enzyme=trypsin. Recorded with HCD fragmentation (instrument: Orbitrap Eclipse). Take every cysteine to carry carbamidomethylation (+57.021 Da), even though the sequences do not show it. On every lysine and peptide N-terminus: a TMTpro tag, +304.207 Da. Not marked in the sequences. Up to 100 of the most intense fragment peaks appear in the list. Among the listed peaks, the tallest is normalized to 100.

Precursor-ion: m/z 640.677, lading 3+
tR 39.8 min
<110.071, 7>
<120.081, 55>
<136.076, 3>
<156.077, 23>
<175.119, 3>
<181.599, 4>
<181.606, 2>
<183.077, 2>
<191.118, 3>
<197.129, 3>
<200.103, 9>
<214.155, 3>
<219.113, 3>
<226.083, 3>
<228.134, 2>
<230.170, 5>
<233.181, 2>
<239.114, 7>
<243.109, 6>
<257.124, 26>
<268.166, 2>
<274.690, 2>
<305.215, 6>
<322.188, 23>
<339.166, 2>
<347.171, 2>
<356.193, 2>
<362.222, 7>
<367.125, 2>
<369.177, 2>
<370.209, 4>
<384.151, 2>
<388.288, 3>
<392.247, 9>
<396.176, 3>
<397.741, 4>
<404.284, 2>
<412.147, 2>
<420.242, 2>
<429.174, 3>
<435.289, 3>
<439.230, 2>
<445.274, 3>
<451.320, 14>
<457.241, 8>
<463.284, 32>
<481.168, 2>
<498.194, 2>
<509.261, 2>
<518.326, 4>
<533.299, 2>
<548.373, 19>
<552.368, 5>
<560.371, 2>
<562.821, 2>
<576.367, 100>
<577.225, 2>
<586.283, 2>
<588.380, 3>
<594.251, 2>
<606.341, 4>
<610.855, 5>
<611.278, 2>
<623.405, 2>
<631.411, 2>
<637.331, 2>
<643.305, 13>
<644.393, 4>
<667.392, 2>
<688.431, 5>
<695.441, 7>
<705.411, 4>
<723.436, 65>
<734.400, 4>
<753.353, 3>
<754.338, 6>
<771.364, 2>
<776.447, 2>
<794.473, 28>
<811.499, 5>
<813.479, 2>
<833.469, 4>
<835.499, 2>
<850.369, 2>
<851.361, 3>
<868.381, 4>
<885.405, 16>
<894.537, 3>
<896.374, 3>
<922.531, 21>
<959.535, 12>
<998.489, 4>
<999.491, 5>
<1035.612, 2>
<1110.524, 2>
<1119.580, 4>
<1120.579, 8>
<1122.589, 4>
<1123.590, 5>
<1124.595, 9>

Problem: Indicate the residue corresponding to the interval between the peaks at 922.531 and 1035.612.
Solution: Gap 113.081: leucine or isoleucine (L/I), residue mass 113.084.

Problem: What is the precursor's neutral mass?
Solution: It is 1919.009 Da, since (m/z − 1.00728) × 3 gives that value.

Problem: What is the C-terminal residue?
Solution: Histidine (H).

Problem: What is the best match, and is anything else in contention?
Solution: {"SALFAQINQGESITH": "99%"}

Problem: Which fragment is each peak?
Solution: 156.077 [y1] | 257.124 [y2] | 370.209 [y3] | 457.241 [y4] | 586.283 [y5] | 643.305 [y6] | 771.364 [y7] | 885.405 [y8] | 998.489 [y9] | 392.247 [b1] | 463.284 [b2] | 576.367 [b3] | 723.436 [b4] | 794.473 [b5] | 922.531 [b6] | 1035.612 [b7] | 239.114 [y2-H2O] | 439.230 [y4-H2O] | 753.353 [y7-H2O] | 754.338 [y7-NH3] | 868.381 [y8-NH3] | 445.274 [b2-H2O] | 435.289 [a2] | 548.373 [a3] | 695.441 [a4] | 894.537 [a6] | 191.118 [internal FA-CO] | 200.103 [internal AQ] | 219.113 [internal FA] | 228.134 [internal IN] | 243.109 [internal NQ] | 347.171 [internal FAQ] | 356.193 [internal QIN] | 429.174 [internal NQGE] | 110.071 [imm. H] | 120.081 [imm. F] | 305.215 [whole tag] | 999.491 [y9 iso1]

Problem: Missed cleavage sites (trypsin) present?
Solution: Zero.

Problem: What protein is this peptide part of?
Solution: Adenylyl cyclase-associated protein 1 (Cap1, P40124), residues 254 to 268.

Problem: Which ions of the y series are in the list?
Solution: y1, y2, y3, y4, y5, y6, y7, y8 and y9.

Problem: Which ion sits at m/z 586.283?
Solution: The identity of the m/z 586.283 peak is y5: the last 5 residues (ESITH), charge 1+.